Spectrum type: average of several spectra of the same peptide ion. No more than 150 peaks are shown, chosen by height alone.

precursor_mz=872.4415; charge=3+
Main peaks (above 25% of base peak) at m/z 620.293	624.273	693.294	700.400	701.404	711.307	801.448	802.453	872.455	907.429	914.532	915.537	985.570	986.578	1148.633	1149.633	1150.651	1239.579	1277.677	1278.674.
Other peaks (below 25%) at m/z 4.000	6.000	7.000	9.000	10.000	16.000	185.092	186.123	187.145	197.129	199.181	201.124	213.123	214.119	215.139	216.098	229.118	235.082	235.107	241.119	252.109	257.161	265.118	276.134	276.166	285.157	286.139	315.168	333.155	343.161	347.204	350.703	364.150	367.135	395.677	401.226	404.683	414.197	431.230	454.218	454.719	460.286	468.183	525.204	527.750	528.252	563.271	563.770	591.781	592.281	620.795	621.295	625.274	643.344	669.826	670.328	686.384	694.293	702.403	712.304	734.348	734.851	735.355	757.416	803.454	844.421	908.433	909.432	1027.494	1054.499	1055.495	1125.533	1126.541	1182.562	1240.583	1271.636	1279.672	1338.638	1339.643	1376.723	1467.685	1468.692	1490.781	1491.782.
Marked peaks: y2 (276.166); y3 (347.204); y6 (700.400); y6++ (350.703); y7 (801.448); y7++ (401.226); y8 (914.532); y9 (985.570); y10 (1148.633); y11 (1277.677); y14 (1490.781); b2 (252.109); b3 (367.135); b4 (468.183); b5 (525.204); b6 (624.273); b7 (711.307); b8++ (404.683); b9 (907.429); b9++ (454.218); b10 (1054.499); b10++ (527.750); b11 (1125.533); b11++ (563.271); b12 (1182.562); b12++ (591.781); b13 (1239.579); b13++ (620.293); b14 (1338.638); b14++ (669.826); b15 (1467.685); b15++ (734.348); b2-NH3 (235.082); b7-H2O (693.294); b8-H2O++ (395.677); precursor+++ (872.455); SP internal (185.092); IT-CO internal (187.145); PV internal (197.129); VE-CO internal (201.124); GGV internal (214.119); IT internal (215.139); VE internal (229.118); YA internal (235.107); FAG internal (276.134); AGGV internal (285.157); GVE internal (286.139); FAGG internal (333.155); GGVE internal (343.161); EYA internal (364.150); SPVF internal (431.230); b9++ M+1 (454.719); b10++ M+1 (528.252); b11++ M+1 (563.770); b12++ M+1 (592.281); b13++ M+1 (620.795); b13++ M+2 (621.295); b6 M+1 (625.274); b14++ M+1 (670.328); b7-H2O M+1 (694.293); y6 M+1 (701.404); y6 M+2 (702.403); b7 M+1 (712.304); b15++ M+1 (734.851); b15++ M+2 (735.355); y7 M+1 (802.453); y7 M+2 (803.454); b9 M+1 (908.433); b9 M+2 (909.432); y8 M+1 (915.537); y9 M+1 (986.578); b10 M+1 (1055.495); b11 M+1 (1126.541); y10 M+1 (1149.633); y10 M+2 (1150.651); b13 M+1 (1240.583); y11 M+1 (1278.674); y11 M+2 (1279.672); b14 M+1 (1339.643); b15 M+1 (1468.692); y14 M+1 (1491.782)
Possible peptides:
1) NHDTGVSPVFAGGVEYAITPEI(me)ATR: 0.99
Modified residues: methylation on I22
Chemical formula: C116H179N31O38
Theoretical neutral mass: 2614.3027 Da
Cleavages seen: 20 of 24
Source protein: Outer membrane protein A (ompA, P0A910)
Protein positions: 135-159
Species: Escherichia coli

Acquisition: This sample is of Escherichia coli origin. The fragmentation method was HCD.